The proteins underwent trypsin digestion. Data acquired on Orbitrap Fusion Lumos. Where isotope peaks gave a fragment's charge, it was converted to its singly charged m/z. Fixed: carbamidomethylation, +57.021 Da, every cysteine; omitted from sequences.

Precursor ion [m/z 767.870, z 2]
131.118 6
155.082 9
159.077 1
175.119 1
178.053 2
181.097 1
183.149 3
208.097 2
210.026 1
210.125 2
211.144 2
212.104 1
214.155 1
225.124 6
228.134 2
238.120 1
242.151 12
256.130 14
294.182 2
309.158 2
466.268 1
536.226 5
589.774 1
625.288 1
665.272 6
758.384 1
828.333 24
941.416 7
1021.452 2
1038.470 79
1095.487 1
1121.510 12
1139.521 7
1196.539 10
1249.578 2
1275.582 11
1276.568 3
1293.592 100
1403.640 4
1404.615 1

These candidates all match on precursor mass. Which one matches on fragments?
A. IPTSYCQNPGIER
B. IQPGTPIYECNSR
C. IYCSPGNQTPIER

B, i.e. IQPGTPIYECNSR. b and y ion matches: 2 for A, 10 for B and 2 for C.

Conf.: 99%
Assigned peaks: 155.082 = int. PG; 159.077 = int. GT; 175.119 = y1; 183.149 = int. PI-CO; 211.144 = int. PI; 214.155 = a2; 225.124 = b2-NH3; 238.120 = int. PGT-H2O; 242.151 = b2; 256.130 = int. PGT; 466.268 = int. PGTPI; 536.226 = y4; 589.774 = y10-H2O 2+; 665.272 = y5; 828.333 = y6; 941.416 = y7; 1021.452 = y8-NH3; 1038.470 = y8; 1121.510 = y9-H2O; 1139.521 = y9; 1196.539 = y10; 1275.582 = y11-H2O; 1276.568 = y11-NH3; 1293.592 = y11; 1403.640 = y12-H2O; 1404.615 = y12-NH3